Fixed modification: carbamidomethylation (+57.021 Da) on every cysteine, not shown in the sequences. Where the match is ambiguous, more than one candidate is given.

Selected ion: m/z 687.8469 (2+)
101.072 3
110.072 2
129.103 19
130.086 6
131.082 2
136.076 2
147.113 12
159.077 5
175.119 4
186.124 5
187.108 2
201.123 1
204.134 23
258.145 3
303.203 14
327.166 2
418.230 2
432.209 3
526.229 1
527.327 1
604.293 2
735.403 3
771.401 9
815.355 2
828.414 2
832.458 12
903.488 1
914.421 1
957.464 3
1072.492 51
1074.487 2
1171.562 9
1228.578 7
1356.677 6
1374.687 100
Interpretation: SAVIREDGEDVGK [99%]
Chemical formula: C56H95N17O23
Precursor mass error: +0.4 ppm
Explained intensity: 86%
Bond coverage: 8 of 12
Order taken from the database: S1-A2, I4-R5, E6-D7, G8-E9
Fragment ions:
precursor	1374.69
b10	1072.49
y2	204.13
y1-H2O	129.10
y3	303.20
y1	147.11
b11	1171.56
b7	771.40
b12	1228.58
y1-NH3	130.09
y2-H2O	186.12
b2	159.08
b9	957.46
b3	258.15
y4	418.23
a2	131.08
y6	604.29
y2-NH3	187.11
b5	527.33

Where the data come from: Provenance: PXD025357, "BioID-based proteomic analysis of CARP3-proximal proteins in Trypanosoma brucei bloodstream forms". The material is from Trypanosoma brucei. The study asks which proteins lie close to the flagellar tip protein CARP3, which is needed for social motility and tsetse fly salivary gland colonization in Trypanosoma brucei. Sample conditions: material: cells; time: bloodstream form. The proteins had been digested by trypsin. Note that the instrument was Q Exactive. Fragment peaks have been charge-reduced to 1+ wherever their charge could be determined.